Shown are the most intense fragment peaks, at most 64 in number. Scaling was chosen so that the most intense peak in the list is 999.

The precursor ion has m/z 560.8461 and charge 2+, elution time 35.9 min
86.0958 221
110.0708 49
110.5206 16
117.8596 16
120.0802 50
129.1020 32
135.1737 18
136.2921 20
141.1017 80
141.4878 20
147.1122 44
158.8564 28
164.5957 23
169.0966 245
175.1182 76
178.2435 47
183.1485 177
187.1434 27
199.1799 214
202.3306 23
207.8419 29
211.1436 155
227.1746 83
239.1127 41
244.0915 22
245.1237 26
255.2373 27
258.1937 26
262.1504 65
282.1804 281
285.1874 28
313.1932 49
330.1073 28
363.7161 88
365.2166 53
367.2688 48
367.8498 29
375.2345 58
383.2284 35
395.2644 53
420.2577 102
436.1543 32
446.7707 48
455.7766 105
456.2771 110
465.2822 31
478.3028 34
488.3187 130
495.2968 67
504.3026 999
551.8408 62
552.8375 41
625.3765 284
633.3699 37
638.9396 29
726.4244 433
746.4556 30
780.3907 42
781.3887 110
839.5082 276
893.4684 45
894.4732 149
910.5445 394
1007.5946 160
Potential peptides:
1. LPALTHLISR (0.99)
PTMs: none
Monoisotopic mass: 1119.6764 Da
Share of listed intensity explained: 83%
Bond coverage: 9 of 9
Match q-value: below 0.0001
Precursor neutral mass: 1119.678 Da
Peak assignments: 175.1182 is y1 | 262.1504 is y2 | 375.2345 is y3 | 488.3187 is y4 | 625.3765 is y5 | 313.1932 is y5^2 | 726.4244 is y6 | 363.7161 is y6^2 | 839.5082 is y7 | 420.2577 is y7^2 | 910.5445 is y8 | 455.7766 is y8^2 | 1007.5946 is y9 | 504.3026 is y9^2 | 211.1436 is b2 | 282.1804 is b3 | 395.2644 is b4 | 633.3699 is b6 | 746.4556 is b7 | 245.1237 is y2-NH3 | 446.7707 is y8-H2O^2 | 495.2968 is y9-H2O^2 | 478.3028 is b5-H2O | 183.1485 is a2 | 367.2688 is a4 | 551.8408 is parent-H2O^2 | 141.1017 is PA-CO internal | 169.0966 is PA internal | 199.1799 is LI-CO internal | 227.1746 is LI internal | 239.1127 is TH internal | 383.2284 is PALT internal | 465.2822 is LTHL internal | 86.0958 is L/I immonium | 110.0708 is H immonium | 456.2771 is y8^2 13C

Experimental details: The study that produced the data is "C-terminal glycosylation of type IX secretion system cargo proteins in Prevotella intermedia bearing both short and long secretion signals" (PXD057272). The sample material stems from Prevotella intermedia ATCC 25611 = DSM 20706. Digestion protease: trypsin. The instrument was Orbitrap Fusion Lumos.